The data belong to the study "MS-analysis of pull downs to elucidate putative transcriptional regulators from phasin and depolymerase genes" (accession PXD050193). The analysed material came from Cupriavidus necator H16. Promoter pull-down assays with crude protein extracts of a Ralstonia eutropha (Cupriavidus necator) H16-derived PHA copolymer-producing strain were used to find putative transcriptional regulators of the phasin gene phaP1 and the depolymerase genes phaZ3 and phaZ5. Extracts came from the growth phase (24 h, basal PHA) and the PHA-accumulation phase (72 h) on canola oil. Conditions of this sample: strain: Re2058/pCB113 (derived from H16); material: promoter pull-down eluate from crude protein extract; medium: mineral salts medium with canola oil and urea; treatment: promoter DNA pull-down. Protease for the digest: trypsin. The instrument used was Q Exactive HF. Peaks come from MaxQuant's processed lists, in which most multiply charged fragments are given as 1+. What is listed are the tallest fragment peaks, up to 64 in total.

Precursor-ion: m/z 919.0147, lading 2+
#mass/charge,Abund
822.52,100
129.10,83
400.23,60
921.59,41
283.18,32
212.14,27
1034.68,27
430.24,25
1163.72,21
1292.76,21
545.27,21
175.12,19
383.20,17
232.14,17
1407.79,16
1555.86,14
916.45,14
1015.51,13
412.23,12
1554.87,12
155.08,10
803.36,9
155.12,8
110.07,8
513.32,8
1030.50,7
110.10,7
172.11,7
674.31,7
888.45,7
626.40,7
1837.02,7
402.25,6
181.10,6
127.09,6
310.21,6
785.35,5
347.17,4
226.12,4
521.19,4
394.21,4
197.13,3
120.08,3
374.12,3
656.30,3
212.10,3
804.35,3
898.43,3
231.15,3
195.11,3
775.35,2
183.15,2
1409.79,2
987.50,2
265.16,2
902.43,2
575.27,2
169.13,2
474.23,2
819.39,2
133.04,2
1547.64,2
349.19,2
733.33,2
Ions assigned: y1 = 175.12, y3 = 400.23, y4 = 513.32, y5 = 626.40, y7 = 822.52, y8 = 921.59, y9 = 1034.68, y10 = 1163.72, y11 = 1292.76, y12 = 1407.79, y13 = 1554.87, b2 = 155.08, b3 = 283.18, b4 = 430.24, b5 = 545.27, b6 = 674.31, b7 = 803.36, b8 = 916.45, b9 = 1015.51, y3-NH3 = 383.20, b3-H2O = 265.16, b4-H2O = 412.23, b6-H2O = 656.30, b7-H2O = 785.35, b8-H2O = 898.43, a2 = 127.09, a4 = 402.25, a8 = 888.45, precursor = 1837.02, int(VP-CO) = 169.13, int(VP) = 197.13, int(PQ) = 226.12, int(IVP) = 310.21, int(DEE) = 374.12, int(FDEE) = 521.19, F immonium = 120.08
Ranking:
1. (+26.02)-AGKFDEEIVPVLIPQR | 85%
Mods: an acetaldehyde adduct on the N-terminus
Monoisotopic mass: 1836.0145 Da
Mass error: +0.2 ppm
Cleavages seen: 12 of 15
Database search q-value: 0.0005
Source protein: Acetyl-CoA acetyltransferase (phaA, P14611)
Position in protein: 192-207
Taxon: Cupriavidus necator
Measured neutral mass: 1836.015 Da